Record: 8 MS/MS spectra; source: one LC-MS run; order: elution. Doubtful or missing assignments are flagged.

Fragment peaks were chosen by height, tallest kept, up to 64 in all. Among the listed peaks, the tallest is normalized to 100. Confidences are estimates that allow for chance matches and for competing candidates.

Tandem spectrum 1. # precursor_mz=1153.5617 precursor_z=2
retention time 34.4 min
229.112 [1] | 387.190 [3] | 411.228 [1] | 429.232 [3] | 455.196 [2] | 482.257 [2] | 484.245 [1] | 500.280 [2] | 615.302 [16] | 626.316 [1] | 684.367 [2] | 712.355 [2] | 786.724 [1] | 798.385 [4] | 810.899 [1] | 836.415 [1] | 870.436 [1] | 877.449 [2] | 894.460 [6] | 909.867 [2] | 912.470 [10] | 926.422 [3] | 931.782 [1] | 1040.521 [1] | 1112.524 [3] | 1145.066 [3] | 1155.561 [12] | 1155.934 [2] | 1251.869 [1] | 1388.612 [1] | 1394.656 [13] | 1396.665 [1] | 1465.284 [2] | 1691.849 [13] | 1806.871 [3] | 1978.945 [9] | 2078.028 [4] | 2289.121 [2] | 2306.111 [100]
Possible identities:
1. DIVTADPSLPNASVQN[Deamidated]GTQYSK (0.80)
2. DIVTADPSLPNASVQ[Deamidated]NGTQYSK (0.10)
Protein match: Iron complex outermembrane recepter protein (SAMN05444388_11291, A0A1M5TY00)
Annotated peaks, assuming the first:
229.112 [1] "unassigned" | 387.190 [3] "int(VTAD)" | 411.228 [1] "b4-18" | 429.232 [3] "b4" | 455.196 [2] "unassigned" | 482.257 [2] "b5-18" | 484.245 [1] "unassigned" | 500.280 [2] "b5" | 615.302 [16] "b6" | 626.316 [1] "y5" | 684.367 [2] "unassigned" | 712.355 [2] "b7" | 786.724 [1] "unassigned" | 798.385 [4] "unassigned" | 810.899 [1] "unassigned" | 836.415 [1] "unassigned" | 870.436 [1] "unassigned" | 877.449 [2] "unassigned" | 894.460 [6] "b9-18" | 909.867 [2] "unassigned" | 912.470 [10] "b9" | 926.422 [3] "y8" | 931.782 [1] "unassigned" | 1040.521 [1] "unassigned" | 1112.524 [3] "y10" | 1145.066 [3] "precursor-17^2+" | 1155.561 [12] "unassigned" | 1155.934 [2] "unassigned" | 1251.869 [1] "unassigned" | 1388.612 [1] "unassigned" | 1394.656 [13] "y13" | 1396.665 [1] "unassigned" | 1465.284 [2] "unassigned" | 1691.849 [13] "y16" | 1806.871 [3] "y17" | 1978.945 [9] "y19" | 2078.028 [4] "y20" | 2289.121 [2] "unassigned" | 2306.111 [100] "unassigned"

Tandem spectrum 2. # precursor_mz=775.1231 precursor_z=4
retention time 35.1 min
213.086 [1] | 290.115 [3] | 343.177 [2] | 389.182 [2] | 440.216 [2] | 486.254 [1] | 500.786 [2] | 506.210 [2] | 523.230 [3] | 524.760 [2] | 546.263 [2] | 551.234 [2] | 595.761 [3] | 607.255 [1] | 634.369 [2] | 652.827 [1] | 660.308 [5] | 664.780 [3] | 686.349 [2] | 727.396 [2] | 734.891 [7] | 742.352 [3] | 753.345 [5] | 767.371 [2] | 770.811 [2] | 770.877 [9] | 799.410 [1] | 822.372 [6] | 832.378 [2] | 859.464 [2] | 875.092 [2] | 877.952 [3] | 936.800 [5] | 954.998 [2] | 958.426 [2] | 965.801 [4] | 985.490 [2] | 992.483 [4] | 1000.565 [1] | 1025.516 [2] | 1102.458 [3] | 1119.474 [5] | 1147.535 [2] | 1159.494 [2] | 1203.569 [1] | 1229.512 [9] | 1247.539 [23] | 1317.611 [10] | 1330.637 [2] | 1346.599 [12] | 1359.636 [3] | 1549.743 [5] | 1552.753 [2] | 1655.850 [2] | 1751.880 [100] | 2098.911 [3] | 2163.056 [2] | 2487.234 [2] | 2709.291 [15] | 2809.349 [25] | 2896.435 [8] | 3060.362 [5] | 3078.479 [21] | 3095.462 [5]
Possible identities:
1. W[Oxidation]SVSGDREDAAGVPDAPSHFQHTAGLVFK (0.40)
2. other (0.60)
Annotated peaks:
213.086 [1] "int(PD)" | 290.115 [3] "b2" | 343.177 [2] "unassigned" | 389.182 [2] "b3" | 440.216 [2] "unassigned" | 486.254 [1] "unassigned" | 500.786 [2] "y9^2+" | 506.210 [2] "unassigned" | 523.230 [3] "unassigned" | 524.760 [2] "unassigned" | 546.263 [2] "unassigned" | 551.234 [2] "b10-18^2+" | 595.761 [3] "b11^2+" | 607.255 [1] "unassigned" | 634.369 [2] "unassigned" | 652.827 [1] "unassigned" | 660.308 [5] "unassigned" | 664.780 [3] "unassigned" | 686.349 [2] "y12^2+" | 727.396 [2] "unassigned" | 734.891 [7] "y13^2+" | 742.352 [3] "unassigned" | 753.345 [5] "unassigned" | 767.371 [2] "unassigned" | 770.811 [2] "unassigned" | 770.877 [9] "precursor-17^4+" | 799.410 [1] "unassigned" | 822.372 [6] "unassigned" | 832.378 [2] "unassigned" | 859.464 [2] "unassigned" | 875.092 [2] "unassigned" | 877.952 [3] "unassigned" | 936.800 [5] "y27^3+" | 954.998 [2] "unassigned" | 958.426 [2] "unassigned" | 965.801 [4] "y28^3+" | 985.490 [2] "unassigned" | 992.483 [4] "unassigned" | 1000.565 [1] "y9" | 1025.516 [2] "y20^2+" | 1102.458 [3] "b10-17" | 1119.474 [5] "b10" | 1147.535 [2] "unassigned" | 1159.494 [2] "unassigned" | 1203.569 [1] "unassigned" | 1229.512 [9] "b12-18" | 1247.539 [23] "b12" | 1317.611 [10] "unassigned" | 1330.637 [2] "unassigned" | 1346.599 [12] "b13" | 1359.636 [3] "unassigned" | 1549.743 [5] "unassigned" | 1552.753 [2] "unassigned" | 1655.850 [2] "unassigned" | 1751.880 [100] "y16" | 2098.911 [3] "unassigned" | 2163.056 [2] "unassigned" | 2487.234 [2] "unassigned" | 2709.291 [15] "y26" | 2809.349 [25] "unassigned" | 2896.435 [8] "unassigned" | 3060.362 [5] "unassigned" | 3078.479 [21] "unassigned" | 3095.462 [5] "unassigned"

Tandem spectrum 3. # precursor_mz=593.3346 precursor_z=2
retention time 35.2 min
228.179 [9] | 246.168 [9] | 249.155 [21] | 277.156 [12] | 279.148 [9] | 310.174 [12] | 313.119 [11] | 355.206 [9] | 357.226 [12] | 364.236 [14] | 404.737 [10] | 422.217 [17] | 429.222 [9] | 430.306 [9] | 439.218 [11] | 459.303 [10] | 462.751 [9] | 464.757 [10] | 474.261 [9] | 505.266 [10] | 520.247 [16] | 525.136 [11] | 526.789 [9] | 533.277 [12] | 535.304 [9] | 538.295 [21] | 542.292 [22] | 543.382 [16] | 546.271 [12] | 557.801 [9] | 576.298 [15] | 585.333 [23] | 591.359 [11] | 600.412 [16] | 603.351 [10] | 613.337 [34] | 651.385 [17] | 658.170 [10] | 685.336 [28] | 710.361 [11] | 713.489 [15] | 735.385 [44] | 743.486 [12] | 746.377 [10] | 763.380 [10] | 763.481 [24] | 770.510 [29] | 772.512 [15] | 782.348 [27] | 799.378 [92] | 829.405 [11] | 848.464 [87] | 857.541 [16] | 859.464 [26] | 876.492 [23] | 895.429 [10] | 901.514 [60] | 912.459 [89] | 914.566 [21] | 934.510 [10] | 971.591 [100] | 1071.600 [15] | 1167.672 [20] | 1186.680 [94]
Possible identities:
1. NGIHIIN[Deamidated]LYK (0.60)
2. other (0.40)
Annotated peaks:
228.179 [9] "unassigned" | 246.168 [9] "unassigned" | 249.155 [21] "unassigned" | 277.156 [12] "unassigned" | 279.148 [9] "unassigned" | 310.174 [12] "y2" | 313.119 [11] "unassigned" | 355.206 [9] "unassigned" | 357.226 [12] "unassigned" | 364.236 [14] "unassigned" | 404.737 [10] "unassigned" | 422.217 [17] "b4" | 429.222 [9] "unassigned" | 430.306 [9] "unassigned" | 439.218 [11] "unassigned" | 459.303 [10] "unassigned" | 462.751 [9] "unassigned" | 464.757 [10] "unassigned" | 474.261 [9] "unassigned" | 505.266 [10] "unassigned" | 520.247 [16] "unassigned" | 525.136 [11] "unassigned" | 526.789 [9] "unassigned" | 533.277 [12] "unassigned" | 535.304 [9] "b5" | 538.295 [21] "y4" | 542.292 [22] "unassigned" | 543.382 [16] "unassigned" | 546.271 [12] "unassigned" | 557.801 [9] "unassigned" | 576.298 [15] "unassigned" | 585.333 [23] "unassigned" | 591.359 [11] "unassigned" | 600.412 [16] "unassigned" | 603.351 [10] "unassigned" | 613.337 [34] "unassigned" | 651.385 [17] "unassigned" | 658.170 [10] "unassigned" | 685.336 [28] "unassigned" | 710.361 [11] "unassigned" | 713.489 [15] "unassigned" | 735.385 [44] "unassigned" | 743.486 [12] "unassigned" | 746.377 [10] "b7-17" | 763.380 [10] "unassigned" | 763.481 [24] "unassigned" | 770.510 [29] "unassigned" | 772.512 [15] "unassigned" | 782.348 [27] "unassigned" | 799.378 [92] "unassigned" | 829.405 [11] "unassigned" | 848.464 [87] "unassigned" | 857.541 [16] "unassigned" | 859.464 [26] "b8-17" | 876.492 [23] "b8" | 895.429 [10] "unassigned" | 901.514 [60] "y7" | 912.459 [89] "unassigned" | 914.566 [21] "unassigned" | 934.510 [10] "unassigned" | 971.591 [100] "unassigned" | 1071.600 [15] "y9" | 1167.672 [20] "unassigned" | 1186.680 [94] "unassigned"

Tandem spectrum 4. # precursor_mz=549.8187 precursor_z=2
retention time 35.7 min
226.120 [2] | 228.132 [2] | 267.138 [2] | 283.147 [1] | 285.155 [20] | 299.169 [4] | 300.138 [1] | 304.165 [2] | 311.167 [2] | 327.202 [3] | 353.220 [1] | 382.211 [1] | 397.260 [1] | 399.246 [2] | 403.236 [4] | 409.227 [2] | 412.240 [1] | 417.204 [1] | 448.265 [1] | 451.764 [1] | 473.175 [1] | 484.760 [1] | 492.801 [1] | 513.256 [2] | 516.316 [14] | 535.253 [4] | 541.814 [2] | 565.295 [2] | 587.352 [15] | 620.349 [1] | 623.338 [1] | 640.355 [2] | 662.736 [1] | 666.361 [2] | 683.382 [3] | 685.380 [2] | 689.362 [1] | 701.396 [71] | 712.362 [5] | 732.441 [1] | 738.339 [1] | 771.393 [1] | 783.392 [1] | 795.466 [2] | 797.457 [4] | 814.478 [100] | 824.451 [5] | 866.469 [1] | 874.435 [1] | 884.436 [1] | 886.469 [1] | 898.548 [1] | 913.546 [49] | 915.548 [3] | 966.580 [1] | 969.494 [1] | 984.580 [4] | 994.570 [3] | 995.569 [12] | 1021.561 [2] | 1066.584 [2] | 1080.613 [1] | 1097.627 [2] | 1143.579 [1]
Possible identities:
1. NAVLNALVER (0.99)
Modifications: none
Share of listed intensity explained: 75%
Annotated peaks:
226.120 [2] "unassigned" | 228.132 [2] "unassigned" | 267.138 [2] "unassigned" | 283.147 [1] "unassigned" | 285.155 [20] "b3" | 299.169 [4] "unassigned" | 300.138 [1] "unassigned" | 304.165 [2] "y2" | 311.167 [2] "unassigned" | 327.202 [3] "int(VLN)" | 353.220 [1] "unassigned" | 382.211 [1] "unassigned" | 397.260 [1] "unassigned" | 399.246 [2] "unassigned" | 403.236 [4] "y3" | 409.227 [2] "unassigned" | 412.240 [1] "unassigned" | 417.204 [1] "unassigned" | 448.265 [1] "y8-18^2+" | 451.764 [1] "unassigned" | 473.175 [1] "unassigned" | 484.760 [1] "unassigned" | 492.801 [1] "y9^2+" | 513.256 [2] "unassigned" | 516.316 [14] "y4" | 535.253 [4] "unassigned" | 541.814 [2] "unassigned" | 565.295 [2] "unassigned" | 587.352 [15] "y5" | 620.349 [1] "unassigned" | 623.338 [1] "unassigned" | 640.355 [2] "unassigned" | 662.736 [1] "unassigned" | 666.361 [2] "unassigned" | 683.382 [3] "y6-18" | 685.380 [2] "unassigned" | 689.362 [1] "unassigned" | 701.396 [71] "y6" | 712.362 [5] "unassigned" | 732.441 [1] "unassigned" | 738.339 [1] "unassigned" | 771.393 [1] "unassigned" | 783.392 [1] "unassigned" | 795.466 [2] "b8" | 797.457 [4] "y7-17" | 814.478 [100] "y7" | 824.451 [5] "unassigned" | 866.469 [1] "unassigned" | 874.435 [1] "unassigned" | 884.436 [1] "unassigned" | 886.469 [1] "unassigned" | 898.548 [1] "unassigned" | 913.546 [49] "y8" | 915.548 [3] "unassigned" | 966.580 [1] "y9-18" | 969.494 [1] "unassigned" | 984.580 [4] "y9" | 994.570 [3] "unassigned" | 995.569 [12] "unassigned" | 1021.561 [2] "unassigned" | 1066.584 [2] "unassigned" | 1080.613 [1] "unassigned" | 1097.627 [2] "unassigned" | 1143.579 [1] "unassigned"

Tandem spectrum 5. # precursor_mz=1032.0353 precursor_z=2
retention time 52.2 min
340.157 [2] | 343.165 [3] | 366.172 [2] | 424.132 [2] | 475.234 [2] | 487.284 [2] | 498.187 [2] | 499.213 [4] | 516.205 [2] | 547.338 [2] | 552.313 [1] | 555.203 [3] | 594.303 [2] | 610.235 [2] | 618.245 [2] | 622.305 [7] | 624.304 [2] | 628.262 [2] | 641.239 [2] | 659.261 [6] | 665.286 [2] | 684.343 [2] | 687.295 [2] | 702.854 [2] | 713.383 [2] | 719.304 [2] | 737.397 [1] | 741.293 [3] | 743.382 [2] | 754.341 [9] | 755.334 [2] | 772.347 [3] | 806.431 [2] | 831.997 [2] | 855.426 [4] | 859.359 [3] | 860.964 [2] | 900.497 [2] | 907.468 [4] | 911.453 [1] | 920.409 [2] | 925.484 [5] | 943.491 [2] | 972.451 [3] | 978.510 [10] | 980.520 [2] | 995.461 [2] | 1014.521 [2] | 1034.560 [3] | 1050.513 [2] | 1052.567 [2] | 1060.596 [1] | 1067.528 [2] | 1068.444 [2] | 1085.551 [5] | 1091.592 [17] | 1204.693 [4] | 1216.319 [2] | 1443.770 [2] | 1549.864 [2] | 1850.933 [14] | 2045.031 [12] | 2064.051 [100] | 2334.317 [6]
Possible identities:
1. NVEN[Deamidated]GGSLSIIATALTETGSK (0.95)
Modifications: deamidation on N4
Share of listed intensity explained: 30%
Protein match: Transcription termination factor Rho (rho, A0A1M5IP70)
Annotated peaks:
340.157 [2] "unassigned" | 343.165 [3] "b3" | 366.172 [2] "unassigned" | 424.132 [2] "unassigned" | 475.234 [2] "unassigned" | 487.284 [2] "unassigned" | 498.187 [2] "b5-17" | 499.213 [4] "unassigned" | 516.205 [2] "unassigned" | 547.338 [2] "unassigned" | 552.313 [1] "unassigned" | 555.203 [3] "b6-17" | 594.303 [2] "unassigned" | 610.235 [2] "unassigned" | 618.245 [2] "unassigned" | 622.305 [7] "y6" | 624.304 [2] "unassigned" | 628.262 [2] "unassigned" | 641.239 [2] "unassigned" | 659.261 [6] "b7" | 665.286 [2] "unassigned" | 684.343 [2] "unassigned" | 687.295 [2] "unassigned" | 702.854 [2] "unassigned" | 713.383 [2] "unassigned" | 719.304 [2] "unassigned" | 737.397 [1] "y15-18^2+" | 741.293 [3] "unassigned" | 743.382 [2] "unassigned" | 754.341 [9] "b8-18" | 755.334 [2] "b8-17" | 772.347 [3] "b8" | 806.431 [2] "y8" | 831.997 [2] "unassigned" | 855.426 [4] "unassigned" | 859.359 [3] "unassigned" | 860.964 [2] "y18^2+" | 900.497 [2] "unassigned" | 907.468 [4] "y9" | 911.453 [1] "unassigned" | 920.409 [2] "unassigned" | 925.484 [5] "y19^2+" | 943.491 [2] "unassigned" | 972.451 [3] "b10" | 978.510 [10] "y10" | 980.520 [2] "unassigned" | 995.461 [2] "unassigned" | 1014.521 [2] "unassigned" | 1034.560 [3] "unassigned" | 1050.513 [2] "unassigned" | 1052.567 [2] "unassigned" | 1060.596 [1] "unassigned" | 1067.528 [2] "b11-18" | 1068.444 [2] "unassigned" | 1085.551 [5] "b11" | 1091.592 [17] "y11" | 1204.693 [4] "y12" | 1216.319 [2] "unassigned" | 1443.770 [2] "unassigned" | 1549.864 [2] "unassigned" | 1850.933 [14] "unassigned" | 2045.031 [12] "unassigned" | 2064.051 [100] "unassigned" | 2334.317 [6] "unassigned"

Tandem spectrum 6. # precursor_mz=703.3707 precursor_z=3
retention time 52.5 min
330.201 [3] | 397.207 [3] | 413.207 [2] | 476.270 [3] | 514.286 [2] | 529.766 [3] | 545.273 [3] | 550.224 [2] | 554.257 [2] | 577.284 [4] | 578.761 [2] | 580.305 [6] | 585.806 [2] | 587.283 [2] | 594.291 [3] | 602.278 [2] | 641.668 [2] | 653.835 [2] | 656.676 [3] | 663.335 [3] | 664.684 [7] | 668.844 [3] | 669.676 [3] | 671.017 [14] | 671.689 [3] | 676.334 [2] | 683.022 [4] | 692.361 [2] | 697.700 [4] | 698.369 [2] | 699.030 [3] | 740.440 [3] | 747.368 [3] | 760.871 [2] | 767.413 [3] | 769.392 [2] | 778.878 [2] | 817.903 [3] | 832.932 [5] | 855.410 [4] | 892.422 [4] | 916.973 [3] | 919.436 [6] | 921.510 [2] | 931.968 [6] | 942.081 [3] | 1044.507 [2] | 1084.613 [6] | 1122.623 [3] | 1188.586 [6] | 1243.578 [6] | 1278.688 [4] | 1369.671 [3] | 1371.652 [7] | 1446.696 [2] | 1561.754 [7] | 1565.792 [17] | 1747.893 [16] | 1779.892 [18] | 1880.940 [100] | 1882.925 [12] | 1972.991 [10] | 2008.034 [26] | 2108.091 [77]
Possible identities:
1. VKTDVPVPVDVFNIADITK with a calcium ion in place of two protons (+37.947 Da) (unlocalised) (0.35)
2. other (0.65)
Annotated peaks:
330.201 [3] "unassigned" | 397.207 [3] "unassigned" | 413.207 [2] "int(TDVP)" | 476.270 [3] "y4" | 514.286 [2] "unassigned" | 529.766 [3] "unassigned" | 545.273 [3] "unassigned" | 550.224 [2] "unassigned" | 554.257 [2] "unassigned" | 577.284 [4] "unassigned" | 578.761 [2] "y10-17^2+" | 580.305 [6] "unassigned" | 585.806 [2] "unassigned" | 587.283 [2] "y10^2+" | 594.291 [3] "unassigned" | 602.278 [2] "unassigned" | 641.668 [2] "unassigned" | 653.835 [2] "unassigned" | 656.676 [3] "unassigned" | 663.335 [3] "unassigned" | 664.684 [7] "unassigned" | 668.844 [3] "unassigned" | 669.676 [3] "unassigned" | 671.017 [14] "unassigned" | 671.689 [3] "unassigned" | 676.334 [2] "y12-18^2+" | 683.022 [4] "unassigned" | 692.361 [2] "unassigned" | 697.700 [4] "precursor-17^3+" | 698.369 [2] "unassigned" | 699.030 [3] "unassigned" | 740.440 [3] "unassigned" | 747.368 [3] "unassigned" | 760.871 [2] "unassigned" | 767.413 [3] "unassigned" | 769.392 [2] "unassigned" | 778.878 [2] "unassigned" | 817.903 [3] "unassigned" | 832.932 [5] "y15^2+" | 855.410 [4] "unassigned" | 892.422 [4] "unassigned" | 916.973 [3] "unassigned" | 919.436 [6] "unassigned" | 921.510 [2] "y8" | 931.968 [6] "y17-18^2+" | 942.081 [3] "unassigned" | 1044.507 [2] "unassigned" | 1084.613 [6] "unassigned" | 1122.623 [3] "unassigned" | 1188.586 [6] "unassigned" | 1243.578 [6] "unassigned" | 1278.688 [4] "unassigned" | 1369.671 [3] "y12" | 1371.652 [7] "unassigned" | 1446.696 [2] "unassigned" | 1561.754 [7] "unassigned" | 1565.792 [17] "y14" | 1747.893 [16] "unassigned" | 1779.892 [18] "y16" | 1880.940 [100] "y17" | 1882.925 [12] "unassigned" | 1972.991 [10] "unassigned" | 2008.034 [26] "unassigned" | 2108.091 [77] "precursor"

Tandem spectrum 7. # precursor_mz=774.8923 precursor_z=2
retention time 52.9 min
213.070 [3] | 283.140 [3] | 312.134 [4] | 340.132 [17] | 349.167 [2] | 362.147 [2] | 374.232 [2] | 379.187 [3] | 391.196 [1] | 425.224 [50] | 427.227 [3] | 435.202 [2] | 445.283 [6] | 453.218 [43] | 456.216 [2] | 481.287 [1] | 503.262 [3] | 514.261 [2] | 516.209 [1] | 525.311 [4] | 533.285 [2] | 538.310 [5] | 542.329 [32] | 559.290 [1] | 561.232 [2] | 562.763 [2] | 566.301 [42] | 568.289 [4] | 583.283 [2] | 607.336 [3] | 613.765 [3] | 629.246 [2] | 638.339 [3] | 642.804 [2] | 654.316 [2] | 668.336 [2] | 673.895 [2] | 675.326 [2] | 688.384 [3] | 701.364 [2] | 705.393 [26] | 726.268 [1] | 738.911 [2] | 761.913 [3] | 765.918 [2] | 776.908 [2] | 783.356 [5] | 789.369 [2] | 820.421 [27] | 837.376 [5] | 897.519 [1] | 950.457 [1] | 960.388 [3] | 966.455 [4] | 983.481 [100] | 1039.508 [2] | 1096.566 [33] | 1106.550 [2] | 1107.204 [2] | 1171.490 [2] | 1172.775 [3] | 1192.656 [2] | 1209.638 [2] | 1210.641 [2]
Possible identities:
1. C[Pyro-carbamidomethyl]PVILYDYPANIK (0.70)
2. other (0.30)
Annotated peaks:
213.070 [3] "a2" | 283.140 [3] "int(PAN)" | 312.134 [4] "a3" | 340.132 [17] "b3" | 349.167 [2] "unassigned" | 362.147 [2] "unassigned" | 374.232 [2] "unassigned" | 379.187 [3] "unassigned" | 391.196 [1] "unassigned" | 425.224 [50] "a4" | 427.227 [3] "unassigned" | 435.202 [2] "b4-18" | 445.283 [6] "unassigned" | 453.218 [43] "b4" | 456.216 [2] "unassigned" | 481.287 [1] "unassigned" | 503.262 [3] "unassigned" | 514.261 [2] "unassigned" | 516.209 [1] "unassigned" | 525.311 [4] "unassigned" | 533.285 [2] "unassigned" | 538.310 [5] "unassigned" | 542.329 [32] "y5" | 559.290 [1] "unassigned" | 561.232 [2] "unassigned" | 562.763 [2] "unassigned" | 566.301 [42] "b5" | 568.289 [4] "unassigned" | 583.283 [2] "unassigned" | 607.336 [3] "unassigned" | 613.765 [3] "unassigned" | 629.246 [2] "unassigned" | 638.339 [3] "unassigned" | 642.804 [2] "unassigned" | 654.316 [2] "unassigned" | 668.336 [2] "unassigned" | 673.895 [2] "unassigned" | 675.326 [2] "unassigned" | 688.384 [3] "unassigned" | 701.364 [2] "unassigned" | 705.393 [26] "y6" | 726.268 [1] "unassigned" | 738.911 [2] "unassigned" | 761.913 [3] "unassigned" | 765.918 [2] "unassigned" | 776.908 [2] "unassigned" | 783.356 [5] "unassigned" | 789.369 [2] "unassigned" | 820.421 [27] "y7" | 837.376 [5] "unassigned" | 897.519 [1] "unassigned" | 950.457 [1] "unassigned" | 960.388 [3] "unassigned" | 966.455 [4] "y8-17" | 983.481 [100] "y8" | 1039.508 [2] "unassigned" | 1096.566 [33] "y9" | 1106.550 [2] "unassigned" | 1107.204 [2] "unassigned" | 1171.490 [2] "unassigned" | 1172.775 [3] "unassigned" | 1192.656 [2] "unassigned" | 1209.638 [2] "unassigned" | 1210.641 [2] "unassigned"

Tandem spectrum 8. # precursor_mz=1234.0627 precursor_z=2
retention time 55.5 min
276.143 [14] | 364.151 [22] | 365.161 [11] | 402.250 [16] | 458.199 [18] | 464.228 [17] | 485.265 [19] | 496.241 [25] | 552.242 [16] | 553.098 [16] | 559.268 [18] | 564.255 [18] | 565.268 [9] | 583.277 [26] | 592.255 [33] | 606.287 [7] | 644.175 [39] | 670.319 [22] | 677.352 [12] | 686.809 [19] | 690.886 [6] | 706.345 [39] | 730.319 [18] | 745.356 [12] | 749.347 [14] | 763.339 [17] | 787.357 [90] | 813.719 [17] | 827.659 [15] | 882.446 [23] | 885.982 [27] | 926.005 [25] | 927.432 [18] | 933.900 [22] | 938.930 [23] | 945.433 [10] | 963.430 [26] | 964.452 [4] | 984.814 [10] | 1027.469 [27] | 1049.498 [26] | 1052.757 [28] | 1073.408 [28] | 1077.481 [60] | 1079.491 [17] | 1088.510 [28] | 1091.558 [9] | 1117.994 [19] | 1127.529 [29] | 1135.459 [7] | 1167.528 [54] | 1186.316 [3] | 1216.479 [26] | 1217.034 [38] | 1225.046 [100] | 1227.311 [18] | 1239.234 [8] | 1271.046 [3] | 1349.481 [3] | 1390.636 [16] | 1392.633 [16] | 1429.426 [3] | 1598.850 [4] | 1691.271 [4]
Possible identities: no reliable match

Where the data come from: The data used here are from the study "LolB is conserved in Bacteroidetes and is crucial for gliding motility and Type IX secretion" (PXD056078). Biological source: Flavobacterium johnsoniae. The digesting enzyme was trypsin. The spectra were recorded on timsTOF Pro.